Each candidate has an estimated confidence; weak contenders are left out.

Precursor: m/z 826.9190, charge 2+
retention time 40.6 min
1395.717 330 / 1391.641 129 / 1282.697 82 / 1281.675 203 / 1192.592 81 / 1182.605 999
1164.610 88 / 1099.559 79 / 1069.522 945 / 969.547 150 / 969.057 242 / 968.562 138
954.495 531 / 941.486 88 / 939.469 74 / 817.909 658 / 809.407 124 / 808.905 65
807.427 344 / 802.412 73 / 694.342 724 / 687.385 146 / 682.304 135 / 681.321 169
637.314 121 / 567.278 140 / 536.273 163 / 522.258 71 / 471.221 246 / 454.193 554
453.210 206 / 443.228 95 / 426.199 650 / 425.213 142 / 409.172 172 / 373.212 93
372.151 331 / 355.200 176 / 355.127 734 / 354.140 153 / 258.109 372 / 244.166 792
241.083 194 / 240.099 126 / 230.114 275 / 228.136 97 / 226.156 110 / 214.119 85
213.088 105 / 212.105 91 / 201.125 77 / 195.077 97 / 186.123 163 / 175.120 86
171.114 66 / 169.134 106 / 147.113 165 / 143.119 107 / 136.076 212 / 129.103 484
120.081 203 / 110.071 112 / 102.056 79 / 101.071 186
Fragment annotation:
1182.605	y10
1069.522	y9
244.166	y2
355.127	b3-NH3
694.342	y6
817.909	parent-H2O²⁺
454.193	b4-NH3
954.495	y8
129.103	y1-H2O
258.109	b2
807.427	y7
372.151	b3
1395.717	y12
230.114	a2
471.221	b4
136.076	Imm-Y
453.210	b4-H2O
1281.675	y11
120.081	Imm-F
241.083	b2-NH3
101.071	a1
355.200	y3-H2O
681.321	b6-H2O
147.113	y1
186.123	int. NV-CO
536.273	y4
354.140	b3-H2O
567.278	b5-NH3
682.304	b6-NH3
1391.641	b12-H2O
240.099	b2-H2O
226.156	y2-H2O
143.119	int. IG-CO
443.228	a4
373.212	y3
214.119	int. NV
102.056	Imm-E
171.114	int. IG
Proposed sequence: QENVLDFIGTYEPK
Match confidence: 0.50
Competing matches: QENVIDFIGTYEPK (0.50)
The I/L forms fit the peaks equally well.
Measured neutral mass: 1651.823 Da

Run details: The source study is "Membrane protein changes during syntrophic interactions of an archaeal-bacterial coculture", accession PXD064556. The study's record names Nitratidesulfovibrio vulgaris str. Hildenborough and Methanococcus maripaludis S2. Recorded for this sample: treatment: monoculture; material: whole cells; medium: CCMA medium, anaerobic, 37 °C; time: stationary phase. Protease: trypsin. Instrument and fragmentation method: Orbitrap Exploris 480, HCD.